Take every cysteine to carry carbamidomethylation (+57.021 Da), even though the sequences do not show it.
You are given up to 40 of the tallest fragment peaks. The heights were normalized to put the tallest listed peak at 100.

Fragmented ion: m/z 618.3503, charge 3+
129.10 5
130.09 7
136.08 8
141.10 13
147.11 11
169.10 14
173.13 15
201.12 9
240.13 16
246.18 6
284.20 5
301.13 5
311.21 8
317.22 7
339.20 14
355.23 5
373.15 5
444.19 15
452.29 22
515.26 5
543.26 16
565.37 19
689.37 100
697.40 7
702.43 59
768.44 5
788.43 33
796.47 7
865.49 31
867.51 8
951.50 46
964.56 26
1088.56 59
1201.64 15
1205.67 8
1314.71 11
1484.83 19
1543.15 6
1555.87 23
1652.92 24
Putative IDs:
1. LSPAAVLLHYVPSGMAVK (0.99)
Modified residues: none
Monoisotopic mass: 1852.0281 Da
Error: +0.5 ppm
Matched intensity: 76%
Backbone bonds with an ion: 12 of 17
Source protein: Protein-export membrane protein SecF (secF, A0A0B7GZZ2)
Residues: 135-152
Measured neutral mass: 1852.029 Da
Order taken from the database: L1-S2, A5-V6, P12-M15
Fragment assignments: {"y7": 689.37, "y10": 1088.56, "y9": 951.50, "y8": 788.43, "y16": 1652.92, "y15": 1555.87, "internal-PAAVL": 452.29, "internal-PAAVLL": 565.37, "y14": 1484.83, "internal-PAA": 240.13, "internal-PSGMAV": 543.26, "y11": 1201.64, "a2": 173.13, "internal-PSGMA": 444.19, "internal-PAAV": 339.20, "internal-PA": 169.10, "internal-PA-CO": 141.10, "y12": 1314.71, "y1": 147.11, "b2": 201.12, "immonium Y": 136.08, "y3": 317.22, "y1-NH3": 130.09, "y2": 246.18, "internal-HY": 301.13, "internal-AVL": 284.20, "y1-H2O": 129.10, "internal-AAVL": 355.23, "internal-PSGM": 373.15}

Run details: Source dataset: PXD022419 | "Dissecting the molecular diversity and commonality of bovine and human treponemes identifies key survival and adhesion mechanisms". Protein cleavage by trypsin. The experiment used Q Exactive as its mass spectrometer.